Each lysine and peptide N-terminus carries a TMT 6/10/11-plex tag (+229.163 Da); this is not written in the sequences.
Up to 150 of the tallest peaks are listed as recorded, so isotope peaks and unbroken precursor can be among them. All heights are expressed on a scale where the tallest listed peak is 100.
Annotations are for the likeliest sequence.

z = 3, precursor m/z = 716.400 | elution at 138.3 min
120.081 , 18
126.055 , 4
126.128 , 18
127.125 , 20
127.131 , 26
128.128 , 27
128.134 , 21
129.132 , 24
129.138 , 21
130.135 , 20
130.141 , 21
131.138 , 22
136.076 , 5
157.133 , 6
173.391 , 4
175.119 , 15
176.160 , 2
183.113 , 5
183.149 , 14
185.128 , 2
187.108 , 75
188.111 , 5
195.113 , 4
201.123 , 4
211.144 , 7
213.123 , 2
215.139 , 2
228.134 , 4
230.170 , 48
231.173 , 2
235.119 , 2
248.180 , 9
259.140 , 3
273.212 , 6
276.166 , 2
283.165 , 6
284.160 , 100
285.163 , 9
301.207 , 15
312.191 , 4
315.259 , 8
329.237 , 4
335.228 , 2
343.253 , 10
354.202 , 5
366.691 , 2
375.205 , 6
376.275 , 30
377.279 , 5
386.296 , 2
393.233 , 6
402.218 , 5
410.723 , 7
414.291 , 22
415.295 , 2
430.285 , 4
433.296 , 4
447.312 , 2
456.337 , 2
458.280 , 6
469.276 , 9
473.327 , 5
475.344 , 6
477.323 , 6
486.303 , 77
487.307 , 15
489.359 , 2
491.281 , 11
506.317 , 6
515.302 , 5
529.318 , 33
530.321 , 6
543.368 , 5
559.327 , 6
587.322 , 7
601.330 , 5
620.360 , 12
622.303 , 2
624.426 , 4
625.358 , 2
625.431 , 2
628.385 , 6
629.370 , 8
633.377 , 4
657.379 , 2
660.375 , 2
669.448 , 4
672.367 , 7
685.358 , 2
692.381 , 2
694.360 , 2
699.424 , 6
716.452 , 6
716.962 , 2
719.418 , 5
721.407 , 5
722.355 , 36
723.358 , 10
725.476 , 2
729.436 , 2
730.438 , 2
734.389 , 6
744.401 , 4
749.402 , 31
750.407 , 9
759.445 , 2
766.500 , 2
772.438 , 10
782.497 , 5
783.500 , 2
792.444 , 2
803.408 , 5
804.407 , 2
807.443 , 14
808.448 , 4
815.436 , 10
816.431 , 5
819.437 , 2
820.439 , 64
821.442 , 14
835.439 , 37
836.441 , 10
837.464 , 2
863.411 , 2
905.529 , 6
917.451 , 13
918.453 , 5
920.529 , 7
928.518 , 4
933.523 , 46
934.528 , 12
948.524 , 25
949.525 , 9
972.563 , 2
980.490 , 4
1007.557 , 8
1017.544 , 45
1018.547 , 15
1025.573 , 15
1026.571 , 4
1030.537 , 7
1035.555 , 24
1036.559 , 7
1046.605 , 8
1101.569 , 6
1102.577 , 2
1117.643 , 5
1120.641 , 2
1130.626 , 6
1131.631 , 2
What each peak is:
126.128,tag reporter
127.125,tag reporter
127.131,tag reporter
128.128,tag reporter
128.134,tag reporter
129.132,tag reporter
129.138,tag reporter
130.135,tag reporter
130.141,tag reporter
131.138,tag reporter
136.076,immonium Y
175.119,y1+
230.170,intact tag
231.173,intact tag isotope
259.140,y2-NH3+
276.166,y2+
312.191,int(PIT)
393.233,b1+
469.276,y4-NH3+
486.303,y4+
487.307,y4+ isotope
506.317,b2+
601.330,y5+
620.360,b3+
672.367,y6+
721.407,a4+
749.402,b4+
750.407,b4+ isotope
792.444,a5+
803.408,y7+
804.407,y7+ isotope
820.439,b5+
821.442,b5+ isotope
905.529,a6+
917.451,y8+
918.453,y8+ isotope
933.523,b6+
934.528,b6+ isotope
1030.537,y9+
1046.605,b7+
1101.569,y10+
1102.577,y10+ isotope
1117.643,b8+
Rank 1: YLNEALLAINMADPITR
Reliability: 0.90
PTMs: only the fixed ones
Explained intensity: 42%
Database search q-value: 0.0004
Source protein: Enhancer of mRNA-decapping protein 4 homolog (Ge-1, Q9VKK1)

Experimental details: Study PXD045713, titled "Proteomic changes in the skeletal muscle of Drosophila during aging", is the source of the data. In terms of species, the sample is from Drosophila melanogaster. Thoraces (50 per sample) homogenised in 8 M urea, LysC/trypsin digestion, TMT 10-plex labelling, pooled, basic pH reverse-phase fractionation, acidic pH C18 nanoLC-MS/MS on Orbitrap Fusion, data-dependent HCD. Sample details: run type: fraction series; strain: w1118; material: thorax (skeletal muscle), male; mixed conditions: age 1 week and 8 weeks; fraction: 6. The peptides come from proteins digested with trypsin. Tandem mass spectra were obtained on Orbitrap Fusion by means of HCD fragmentation.